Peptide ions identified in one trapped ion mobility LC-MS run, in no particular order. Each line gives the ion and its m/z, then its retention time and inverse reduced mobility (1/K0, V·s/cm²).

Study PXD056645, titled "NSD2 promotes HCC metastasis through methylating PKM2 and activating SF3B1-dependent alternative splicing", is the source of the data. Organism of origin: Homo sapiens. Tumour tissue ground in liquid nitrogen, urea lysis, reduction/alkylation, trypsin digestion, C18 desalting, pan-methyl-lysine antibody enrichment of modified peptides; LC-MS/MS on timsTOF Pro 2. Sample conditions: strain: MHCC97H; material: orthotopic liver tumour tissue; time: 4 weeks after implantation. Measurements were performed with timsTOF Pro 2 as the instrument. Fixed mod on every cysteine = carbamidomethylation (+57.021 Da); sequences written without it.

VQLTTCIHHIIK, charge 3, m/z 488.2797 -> 1/K0 0.775, RT 26.6 min
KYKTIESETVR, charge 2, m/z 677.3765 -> 1/K0 0.975, RT 9.8 min
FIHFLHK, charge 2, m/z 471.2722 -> 1/K0 0.828, RT 21.3 min
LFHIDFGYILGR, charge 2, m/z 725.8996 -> 1/K0 1.025, RT 56.0 min
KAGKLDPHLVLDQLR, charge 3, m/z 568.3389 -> 1/K0 0.842, RT 34.4 min
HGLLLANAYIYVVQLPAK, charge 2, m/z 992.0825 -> 1/K0 1.262, RT 54.5 min
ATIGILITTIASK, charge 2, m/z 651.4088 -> 1/K0 0.994, RT 53.3 min
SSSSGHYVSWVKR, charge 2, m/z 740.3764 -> 1/K0 1.012, RT 16.5 min
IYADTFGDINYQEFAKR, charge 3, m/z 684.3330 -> 1/K0 0.894, RT 43.2 min
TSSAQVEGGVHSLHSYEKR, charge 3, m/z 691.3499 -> 1/K0 0.947, RT 13.7 min
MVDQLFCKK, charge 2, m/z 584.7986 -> 1/K0 0.904, RT 24.8 min
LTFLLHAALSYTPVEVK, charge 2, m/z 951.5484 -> 1/K0 1.208, RT 52.6 min
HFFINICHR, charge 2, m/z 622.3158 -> 1/K0 0.932, RT 28.3 min
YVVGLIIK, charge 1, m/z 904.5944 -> 1/K0 1.321, RT 42.0 min
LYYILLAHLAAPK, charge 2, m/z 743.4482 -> 1/K0 1.089, RT 51.6 min
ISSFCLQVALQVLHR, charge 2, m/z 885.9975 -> 1/K0 1.216, RT 54.2 min
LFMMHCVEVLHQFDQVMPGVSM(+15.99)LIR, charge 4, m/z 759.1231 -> 1/K0 0.993, RT 57.1 min
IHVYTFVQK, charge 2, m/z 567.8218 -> 1/K0 0.893, RT 26.1 min
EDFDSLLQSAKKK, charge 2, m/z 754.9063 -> 1/K0 1.036, RT 30.9 min
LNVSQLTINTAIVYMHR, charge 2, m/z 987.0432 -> 1/K0 1.295, RT 51.6 min
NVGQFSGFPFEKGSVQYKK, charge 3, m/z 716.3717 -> 1/K0 0.904, RT 35.5 min
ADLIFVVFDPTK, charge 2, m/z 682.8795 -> 1/K0 0.975, RT 58.4 min
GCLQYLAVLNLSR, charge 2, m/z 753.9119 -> 1/K0 1.029, RT 53.0 min
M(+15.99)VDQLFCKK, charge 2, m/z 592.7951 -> 1/K0 0.898, RT 19.9 min
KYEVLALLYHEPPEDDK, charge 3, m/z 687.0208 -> 1/K0 0.934, RT 43.1 min
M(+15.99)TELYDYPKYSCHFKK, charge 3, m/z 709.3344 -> 1/K0 0.942, RT 22.6 min
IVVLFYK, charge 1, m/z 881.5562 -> 1/K0 1.323, RT 42.9 min
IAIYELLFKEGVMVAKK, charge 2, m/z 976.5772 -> 1/K0 1.248, RT 53.1 min
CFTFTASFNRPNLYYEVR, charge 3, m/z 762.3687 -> 1/K0 0.986, RT 47.8 min
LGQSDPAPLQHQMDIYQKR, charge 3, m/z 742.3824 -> 1/K0 0.925, RT 26.8 min
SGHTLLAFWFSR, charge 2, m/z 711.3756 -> 1/K0 0.983, RT 53.0 min
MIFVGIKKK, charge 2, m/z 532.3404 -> 1/K0 0.892, RT 23.1 min
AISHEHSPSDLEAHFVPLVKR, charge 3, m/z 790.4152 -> 1/K0 1.013, RT 30.8 min
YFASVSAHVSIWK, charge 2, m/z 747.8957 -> 1/K0 1.047, RT 38.6 min
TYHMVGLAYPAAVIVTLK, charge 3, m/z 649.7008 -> 1/K0 0.966, RT 53.0 min
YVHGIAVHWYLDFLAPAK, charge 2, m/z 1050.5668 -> 1/K0 1.284, RT 52.9 min
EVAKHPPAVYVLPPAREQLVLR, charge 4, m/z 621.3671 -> 1/K0 0.956, RT 36.8 min
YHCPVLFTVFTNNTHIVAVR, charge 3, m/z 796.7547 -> 1/K0 1.045, RT 49.4 min
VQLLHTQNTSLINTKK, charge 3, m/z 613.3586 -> 1/K0 0.900, RT 24.6 min
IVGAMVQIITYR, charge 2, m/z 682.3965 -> 1/K0 0.961, RT 48.0 min
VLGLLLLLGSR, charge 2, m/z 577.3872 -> 1/K0 0.919, RT 58.9 min
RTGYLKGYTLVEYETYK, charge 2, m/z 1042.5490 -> 1/K0 1.224, RT 32.6 min